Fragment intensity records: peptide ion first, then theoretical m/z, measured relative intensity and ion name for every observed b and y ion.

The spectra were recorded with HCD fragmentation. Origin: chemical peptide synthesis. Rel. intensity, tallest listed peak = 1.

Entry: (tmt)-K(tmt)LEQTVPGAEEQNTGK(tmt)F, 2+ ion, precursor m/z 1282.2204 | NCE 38
<p m="523.344" h="0.21"/> y(2)
<p m="580.366" h="0.45"/> y(3)
<p m="587.428" h="0.87"/> b(1)
<p m="681.413" h="0.32"/> y(4)
<p m="700.512" h="0.29"/> b(2)
<p m="795.456" h="0.37"/> y(5)
<p m="829.555" h="0.55"/> b(3)
<p m="923.515" h="0.20"/> y(6)
<p m="957.613" h="0.60"/> b(4)
<p m="1052.557" h="0.19"/> y(7)
<p m="1058.661" h="0.88"/> b(5)
<p m="1157.729" h="0.77"/> b(6)
<p m="1181.600" h="0.09"/> y(8)
<p m="1199.681" h="0.14"/> b(16) 2+
<p m="1252.637" h="0.06"/> y(9)
<p m="1309.659" h="0.06"/> y(10)
<p m="1382.841" h="0.07"/> b(9)
<p m="1406.711" h="1.00"/> y(11)
<p m="1640.926" h="0.06"/> b(11)

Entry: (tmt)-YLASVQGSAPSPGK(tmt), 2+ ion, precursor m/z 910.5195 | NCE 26
<p m="376.276" h="0.05"/> y(1)
<p m="393.234" h="0.17"/> b(1)
<p m="506.318" h="0.22"/> b(2)
<p m="530.350" h="0.39"/> y(3)
<p m="577.355" h="0.27"/> b(3)
<p m="617.382" h="0.04"/> y(4)
<p m="664.387" h="0.21"/> b(4)
<p m="714.435" h="1.00"/> y(5)
<p m="763.455" h="0.40"/> b(5)
<p m="785.472" h="0.21"/> y(6)
<p m="872.504" h="0.14"/> y(7)
<p m="891.514" h="0.47"/> b(6)
<p m="929.525" h="0.45"/> y(8)
<p m="948.535" h="0.14"/> b(7)
<p m="1035.567" h="0.27"/> b(8)
<p m="1057.584" h="0.43"/> y(9)
<p m="1106.604" h="0.72"/> b(9)
<p m="1156.652" h="0.15"/> y(10)
<p m="1203.657" h="0.02"/> b(10)
<p m="1243.684" h="0.26"/> y(11)
<p m="1290.689" h="0.28"/> b(11)
<p m="1314.721" h="0.23"/> y(12)
<p m="1427.806" h="0.15"/> y(13)
<p m="1444.763" h="0.03"/> b(13)

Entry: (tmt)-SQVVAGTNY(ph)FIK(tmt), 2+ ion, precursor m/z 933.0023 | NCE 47
<p m="317.202" h="0.57"/> b(1)
<p m="376.276" h="0.45"/> y(1)
<p m="445.261" h="1.00"/> b(2)
<p m="489.360" h="0.12"/> y(2)
<p m="544.329" h="0.50"/> b(3)
<p m="636.428" h="0.06"/> y(3)
<p m="643.398" h="0.22"/> b(4)
<p m="714.435" h="0.08"/> b(5)
<p m="771.456" h="0.05"/> b(6)
<p m="872.504" h="0.02"/> b(7)
<p m="879.458" h="0.01"/> y(4)
<p m="986.547" h="0.03"/> b(8)

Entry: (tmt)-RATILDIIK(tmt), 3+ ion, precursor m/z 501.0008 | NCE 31
<p m="245.184" h="0.02"/> y(2) 2+
<p m="279.682" h="0.02"/> b(3) 2+
<p m="336.224" h="0.04"/> b(4) 2+
<p m="376.276" h="0.30"/> y(1)
<p m="392.766" h="0.08"/> b(5) 2+
<p m="450.279" h="1.00"/> b(6) 2+
<p m="489.360" h="0.33"/> y(2)
<p m="506.821" h="0.16"/> b(7) 2+
<p m="563.363" h="0.06"/> b(8) 2+
<p m="602.444" h="0.31"/> y(3)
<p m="671.440" h="0.04"/> b(4)
<p m="717.471" h="0.14"/> y(4)
<p m="784.524" h="0.02"/> b(5)
<p m="830.555" h="0.04"/> y(5)
<p m="899.551" h="0.10"/> b(6)
<p m="1012.635" h="0.04"/> b(7)
<p m="1125.719" h="0.01"/> b(8)

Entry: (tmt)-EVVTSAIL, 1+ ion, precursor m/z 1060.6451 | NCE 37
<p m="359.213" h="0.88"/> b(1)
<p m="458.281" h="1.00"/> b(2)
<p m="557.350" h="0.68"/> b(3)
<p m="658.397" h="0.43"/> b(4)
<p m="745.429" h="0.55"/> b(5)
<p m="816.466" h="0.37"/> b(6)
<p m="929.551" h="0.11"/> b(7)

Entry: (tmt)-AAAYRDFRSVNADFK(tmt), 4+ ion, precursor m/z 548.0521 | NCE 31
<p m="376.276" h="0.33"/> y(1)
<p m="439.240" h="0.33"/> b(6) 2+
<p m="523.344" h="0.67"/> y(2)
<p m="556.288" h="1.00"/> b(13) 3+

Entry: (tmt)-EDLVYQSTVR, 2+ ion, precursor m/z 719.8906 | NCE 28
<p m="175.119" h="0.50"/> y(1)
<p m="274.187" h="0.06"/> y(2)
<p m="359.213" h="0.27"/> b(1)
<p m="375.235" h="0.05"/> y(3)
<p m="462.267" h="0.07"/> y(4)
<p m="474.240" h="1.00"/> b(2)
<p m="587.324" h="0.23"/> b(3)
<p m="590.326" h="0.07"/> y(5)
<p m="686.392" h="0.66"/> b(4)
<p m="753.389" h="0.25"/> y(6)
<p m="849.456" h="0.28"/> b(5)
<p m="852.457" h="0.15"/> y(7)
<p m="965.541" h="0.75"/> y(8)
<p m="977.514" h="0.19"/> b(6)
<p m="1064.546" h="0.08"/> b(7)
<p m="1080.568" h="0.28"/> y(9)
<p m="1165.594" h="0.09"/> b(8)
<p m="1264.662" h="0.14"/> b(9)

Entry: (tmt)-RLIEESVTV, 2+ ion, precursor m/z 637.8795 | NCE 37
<p m="118.086" h="0.10"/> y(1)
<p m="219.134" h="0.58"/> y(2)
<p m="371.245" h="0.18"/> b(4) 2+
<p m="386.271" h="0.05"/> b(1)
<p m="435.766" h="0.42"/> b(5) 2+
<p m="479.282" h="1.00"/> b(6) 2+
<p m="499.355" h="0.03"/> b(2)
<p m="528.816" h="0.41"/> b(7) 2+
<p m="579.340" h="0.28"/> b(8) 2+
<p m="612.439" h="0.03"/> b(3)
<p m="741.482" h="0.07"/> b(4)
<p m="870.525" h="0.14"/> b(5)
<p m="957.557" h="0.37"/> b(6)
<p m="1056.625" h="0.14"/> b(7)
<p m="1157.673" h="0.03"/> b(8)